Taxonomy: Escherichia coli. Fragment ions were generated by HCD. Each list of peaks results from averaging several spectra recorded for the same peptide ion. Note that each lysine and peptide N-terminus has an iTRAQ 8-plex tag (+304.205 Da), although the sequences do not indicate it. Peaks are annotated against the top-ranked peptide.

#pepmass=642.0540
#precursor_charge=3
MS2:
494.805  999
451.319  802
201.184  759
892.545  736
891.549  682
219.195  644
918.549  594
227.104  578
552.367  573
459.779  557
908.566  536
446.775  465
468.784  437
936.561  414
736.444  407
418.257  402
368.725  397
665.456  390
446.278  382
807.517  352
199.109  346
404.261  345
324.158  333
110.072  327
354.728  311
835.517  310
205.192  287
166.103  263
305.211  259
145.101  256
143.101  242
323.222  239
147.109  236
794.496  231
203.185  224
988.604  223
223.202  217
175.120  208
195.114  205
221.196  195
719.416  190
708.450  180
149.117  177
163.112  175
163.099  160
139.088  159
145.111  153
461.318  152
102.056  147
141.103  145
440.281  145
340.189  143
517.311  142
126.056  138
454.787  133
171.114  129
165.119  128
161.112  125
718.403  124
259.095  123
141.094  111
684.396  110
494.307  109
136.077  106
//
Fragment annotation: 102.056 [imm(E)], 171.114 [int(AV)], 195.114 [int(PP)], 199.109 [int(TP)], 227.104 [int(PE)], 305.211 [cleaved tag], 324.158 [int(PPE)], 340.189 [int(PEL)], 368.725 [b4++], 418.257 [b5++], 446.278 [y5++], 451.319 [y1], 459.779 [b6-H2O++], 461.318 [b1], 468.784 [b6++], 494.805 [y6++], 517.311 [b7++], 552.367 [y2], 665.456 [y3], 708.450 [a4], 719.416 [b4-NH3], 736.444 [b4], 794.496 [y4], 807.517 [a5], 835.517 [b5], 891.549 [y5], 892.545 [y5 isotope], 908.566 [a6], 918.549 [b6-H2O], 936.561 [b6], 988.604 [y6]
Best match: RGFAVTPPELTK, probability 99%
Molecular formula: C74[13C]14H146N22[15N]2O23; Matched intensity: 62%; Source protein: 2,3-bisphosphoglycerate-dependent phosphoglycerate mutase (gpmA, P62707); Residues: 117-128